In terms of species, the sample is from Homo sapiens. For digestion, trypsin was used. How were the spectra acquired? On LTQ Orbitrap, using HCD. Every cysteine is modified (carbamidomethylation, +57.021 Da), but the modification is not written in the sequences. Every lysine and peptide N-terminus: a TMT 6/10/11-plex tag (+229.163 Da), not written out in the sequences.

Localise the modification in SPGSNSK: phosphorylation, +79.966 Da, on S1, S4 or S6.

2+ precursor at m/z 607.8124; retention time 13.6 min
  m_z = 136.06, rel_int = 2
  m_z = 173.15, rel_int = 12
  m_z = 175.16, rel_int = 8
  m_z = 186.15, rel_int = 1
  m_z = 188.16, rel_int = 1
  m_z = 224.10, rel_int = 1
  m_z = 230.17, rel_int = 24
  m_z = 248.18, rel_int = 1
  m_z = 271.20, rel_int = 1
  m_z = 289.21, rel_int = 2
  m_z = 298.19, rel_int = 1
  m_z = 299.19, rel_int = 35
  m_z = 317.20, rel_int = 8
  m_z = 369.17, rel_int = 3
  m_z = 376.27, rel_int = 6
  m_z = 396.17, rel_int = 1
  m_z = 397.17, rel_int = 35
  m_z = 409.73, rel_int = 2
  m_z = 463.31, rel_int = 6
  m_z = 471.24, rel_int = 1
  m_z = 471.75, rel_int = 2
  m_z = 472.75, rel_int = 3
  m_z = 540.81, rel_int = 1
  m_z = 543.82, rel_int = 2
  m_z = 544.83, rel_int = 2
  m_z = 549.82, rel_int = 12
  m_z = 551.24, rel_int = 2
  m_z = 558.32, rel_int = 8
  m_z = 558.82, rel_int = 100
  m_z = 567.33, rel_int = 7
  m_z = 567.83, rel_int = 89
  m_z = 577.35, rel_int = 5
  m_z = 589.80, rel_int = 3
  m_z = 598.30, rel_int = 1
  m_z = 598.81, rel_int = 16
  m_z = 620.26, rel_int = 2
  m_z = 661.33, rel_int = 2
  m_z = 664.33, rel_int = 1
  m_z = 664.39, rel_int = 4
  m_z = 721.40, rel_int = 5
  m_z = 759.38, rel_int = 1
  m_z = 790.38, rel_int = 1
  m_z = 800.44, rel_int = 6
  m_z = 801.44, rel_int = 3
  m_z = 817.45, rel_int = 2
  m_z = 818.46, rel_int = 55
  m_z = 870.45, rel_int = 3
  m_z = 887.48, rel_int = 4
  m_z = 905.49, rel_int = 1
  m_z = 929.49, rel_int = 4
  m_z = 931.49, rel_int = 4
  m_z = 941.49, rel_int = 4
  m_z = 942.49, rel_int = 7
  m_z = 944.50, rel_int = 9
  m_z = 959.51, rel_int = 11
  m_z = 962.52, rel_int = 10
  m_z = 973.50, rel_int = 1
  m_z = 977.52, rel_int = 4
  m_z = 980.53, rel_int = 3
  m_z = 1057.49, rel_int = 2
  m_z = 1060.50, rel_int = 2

Agreement with b1 at 397.17, y5 at 721.40 and y6 at 818.46 is found for S1 but not for S4. Ion(s) b1 at 397.17, y2 at 463.31 and y6 at 818.46: match for S1, no match for S6. The site turns out to be S1: S(+79.97)PGSNSK.

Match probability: 99%
Fragment assignments: whole tag = 230.17 | a1 = 369.17 | y1 = 376.27 | b1 = 397.17 | y6^2 = 409.73 | y2 = 463.31 | b3 = 551.24 | parent-98^2 = 558.82 | y3 = 577.35 | parent-18^2 = 598.81 | b4-18 = 620.26 | y4 = 664.39 | y5 = 721.40 | y6-18 = 800.44 | y6 = 818.46